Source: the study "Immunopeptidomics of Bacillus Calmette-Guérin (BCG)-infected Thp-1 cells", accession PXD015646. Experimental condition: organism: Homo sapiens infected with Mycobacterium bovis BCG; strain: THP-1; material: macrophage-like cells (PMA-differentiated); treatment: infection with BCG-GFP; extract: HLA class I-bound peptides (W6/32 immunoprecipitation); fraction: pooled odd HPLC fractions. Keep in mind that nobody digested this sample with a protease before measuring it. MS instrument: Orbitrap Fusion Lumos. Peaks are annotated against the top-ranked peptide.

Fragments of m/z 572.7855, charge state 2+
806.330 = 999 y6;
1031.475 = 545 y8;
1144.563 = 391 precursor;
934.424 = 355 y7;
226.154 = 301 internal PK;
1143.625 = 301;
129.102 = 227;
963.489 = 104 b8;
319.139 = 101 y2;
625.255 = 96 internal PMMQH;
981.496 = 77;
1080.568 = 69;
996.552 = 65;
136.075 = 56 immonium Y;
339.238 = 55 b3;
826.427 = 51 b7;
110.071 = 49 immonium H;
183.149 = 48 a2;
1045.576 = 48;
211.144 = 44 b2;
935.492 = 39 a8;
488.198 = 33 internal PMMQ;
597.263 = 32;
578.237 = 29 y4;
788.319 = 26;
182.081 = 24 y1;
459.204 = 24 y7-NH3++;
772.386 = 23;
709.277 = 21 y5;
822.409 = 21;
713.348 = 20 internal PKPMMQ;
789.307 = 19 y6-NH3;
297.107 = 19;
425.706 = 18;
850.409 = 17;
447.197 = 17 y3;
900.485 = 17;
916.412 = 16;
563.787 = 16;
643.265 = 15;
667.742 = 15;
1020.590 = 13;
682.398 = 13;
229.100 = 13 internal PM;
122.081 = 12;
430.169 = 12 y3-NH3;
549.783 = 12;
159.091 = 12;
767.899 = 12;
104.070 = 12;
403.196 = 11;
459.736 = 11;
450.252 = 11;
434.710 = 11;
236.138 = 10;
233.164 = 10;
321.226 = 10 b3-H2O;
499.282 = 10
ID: IPKPMMQHY (99%)
Mods: none
Chemical formula: C52H81N13O12S2
Calculated monoisotopic mass: 1143.5569 Da
Precursor mass error: -0.4 ppm
Share of listed intensity explained: 74%
Bond coverage: 8 of 8
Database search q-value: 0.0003
Residues the ladder does not order: none